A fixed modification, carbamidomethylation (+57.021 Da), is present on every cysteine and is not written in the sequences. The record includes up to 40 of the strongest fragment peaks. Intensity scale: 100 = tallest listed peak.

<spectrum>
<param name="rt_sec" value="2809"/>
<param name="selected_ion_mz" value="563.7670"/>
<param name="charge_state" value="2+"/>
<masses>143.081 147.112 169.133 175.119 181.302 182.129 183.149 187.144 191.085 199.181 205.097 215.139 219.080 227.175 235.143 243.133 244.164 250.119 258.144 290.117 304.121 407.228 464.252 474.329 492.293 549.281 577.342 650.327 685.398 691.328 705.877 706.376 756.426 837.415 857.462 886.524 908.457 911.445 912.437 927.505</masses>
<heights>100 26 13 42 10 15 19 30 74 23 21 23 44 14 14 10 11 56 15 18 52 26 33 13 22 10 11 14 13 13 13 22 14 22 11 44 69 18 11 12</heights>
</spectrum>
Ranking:
  SMAMELGPYK: secure, 99%
Modifications: none; Molecular formula: C49H79N11O15S2; Theoretical neutral mass: 1125.5199 Da; Precursor error: -0.4 ppm; Share of listed intensity explained: 34%; Protein: Uncharacterized protein (LOC782391, G3N1E7); Precursor neutral mass: 1125.519 Da
Assigned peaks:
147.11 y1
407.23 y3
464.25 y4
577.34 y5
706.38 y6
837.42 y7
908.46 y8
219.08 b2
290.12 b3
191.09 a2

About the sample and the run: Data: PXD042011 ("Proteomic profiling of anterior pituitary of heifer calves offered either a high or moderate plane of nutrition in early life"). Taxon: Bos taurus. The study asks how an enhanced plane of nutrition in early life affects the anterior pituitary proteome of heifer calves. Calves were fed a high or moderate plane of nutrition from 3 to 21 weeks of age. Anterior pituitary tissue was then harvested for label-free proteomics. Conditions of this sample: material: anterior pituitary; time: 21 weeks of age. Proteins were cut into peptides with trypsin. MS2 spectra: HCD, acquired on Q Exactive HF.